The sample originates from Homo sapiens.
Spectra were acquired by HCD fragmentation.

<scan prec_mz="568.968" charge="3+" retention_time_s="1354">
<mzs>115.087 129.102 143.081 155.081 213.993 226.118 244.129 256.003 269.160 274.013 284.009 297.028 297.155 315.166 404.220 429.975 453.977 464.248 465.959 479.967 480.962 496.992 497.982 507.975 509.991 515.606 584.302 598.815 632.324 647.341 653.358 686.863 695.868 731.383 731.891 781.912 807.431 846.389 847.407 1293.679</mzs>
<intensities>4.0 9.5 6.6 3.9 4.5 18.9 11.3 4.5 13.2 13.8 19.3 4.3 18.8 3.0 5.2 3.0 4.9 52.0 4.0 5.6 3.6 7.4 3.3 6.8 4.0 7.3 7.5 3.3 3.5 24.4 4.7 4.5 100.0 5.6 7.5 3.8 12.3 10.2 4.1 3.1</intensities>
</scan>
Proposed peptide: AATAPPSSSKPGPPPQSK (90%)
Molecular formula: C74H121N21O25; Theoretical neutral mass: 1703.8842 Da; Bond coverage: 7 of 17; Source protein: Serine/threonine-protein kinase PAK 6 (PAK6, Q9NQU5); Protein's organism: Homo sapiens; Measured neutral mass: 1703.882 Da; Stretches of unproven order: S7-K10, P11-G12, P13-K18
Interpreted peaks: 115.087 [a(2)+] | 129.102 [y(1)-H2O+] | 143.081 [b(2)+] | 155.081 [int(PG)] | 226.118 [b(3)-H2O+] | 244.129 [b(3)+] | 297.155 [b(4)-H2O+] | 315.166 [b(4)+] | 404.220 [y(8)++] | 584.302 [int(PPSSSK)] | 598.815 [y(12)++] | 647.341 [y(13)++] | 653.358 [y(6)+] | 686.863 [y(14)-H2O++] | 695.868 [y(14)++] | 731.383 [y(15)++] | 731.891 [y(15)++ isotope] | 781.912 [y(16)++] | 807.431 [y(8)+] | 1293.679 [y(13)+]